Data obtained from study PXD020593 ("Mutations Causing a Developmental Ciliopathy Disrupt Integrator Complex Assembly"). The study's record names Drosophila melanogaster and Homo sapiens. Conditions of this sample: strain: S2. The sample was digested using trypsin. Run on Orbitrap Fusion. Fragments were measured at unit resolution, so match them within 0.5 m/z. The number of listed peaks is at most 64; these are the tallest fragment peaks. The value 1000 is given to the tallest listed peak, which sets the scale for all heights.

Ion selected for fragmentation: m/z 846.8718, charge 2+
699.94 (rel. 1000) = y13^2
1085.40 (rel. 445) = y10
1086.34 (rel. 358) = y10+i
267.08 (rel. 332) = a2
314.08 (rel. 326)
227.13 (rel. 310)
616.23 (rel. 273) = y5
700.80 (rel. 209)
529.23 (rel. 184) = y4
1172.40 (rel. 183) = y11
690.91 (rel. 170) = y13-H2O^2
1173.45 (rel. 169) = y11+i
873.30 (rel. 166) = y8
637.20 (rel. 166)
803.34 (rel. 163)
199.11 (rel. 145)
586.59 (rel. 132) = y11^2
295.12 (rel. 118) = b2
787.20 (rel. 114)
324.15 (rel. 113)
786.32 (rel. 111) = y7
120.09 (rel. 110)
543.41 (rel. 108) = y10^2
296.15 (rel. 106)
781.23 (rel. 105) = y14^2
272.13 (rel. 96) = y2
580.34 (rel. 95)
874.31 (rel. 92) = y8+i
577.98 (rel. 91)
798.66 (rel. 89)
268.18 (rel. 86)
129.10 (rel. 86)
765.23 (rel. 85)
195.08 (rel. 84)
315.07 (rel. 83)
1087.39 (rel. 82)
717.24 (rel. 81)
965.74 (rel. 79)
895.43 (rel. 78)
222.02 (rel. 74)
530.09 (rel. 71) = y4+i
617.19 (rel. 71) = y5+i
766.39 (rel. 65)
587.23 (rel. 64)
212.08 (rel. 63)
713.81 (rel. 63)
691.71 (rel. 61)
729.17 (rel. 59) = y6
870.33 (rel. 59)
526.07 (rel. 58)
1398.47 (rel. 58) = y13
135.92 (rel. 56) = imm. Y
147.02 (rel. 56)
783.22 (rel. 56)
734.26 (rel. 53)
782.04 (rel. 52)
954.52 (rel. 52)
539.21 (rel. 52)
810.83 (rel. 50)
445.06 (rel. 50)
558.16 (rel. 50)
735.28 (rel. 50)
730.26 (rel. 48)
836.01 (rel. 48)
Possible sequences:
  MYPESPDSGLSPC(cam)PR (0.99)
Modifications: carbamidomethylation on C13
Calculated monoisotopic mass: 1691.7283 Da
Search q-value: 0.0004
Protein match: Host cell factor (Hcf, Q9V4C8)
Organism: Drosophila melanogaster
Measured neutral mass: 1691.729 Da
Order not shown by the fragments: P3-E4, P6-D7, P12-C13, P14-R15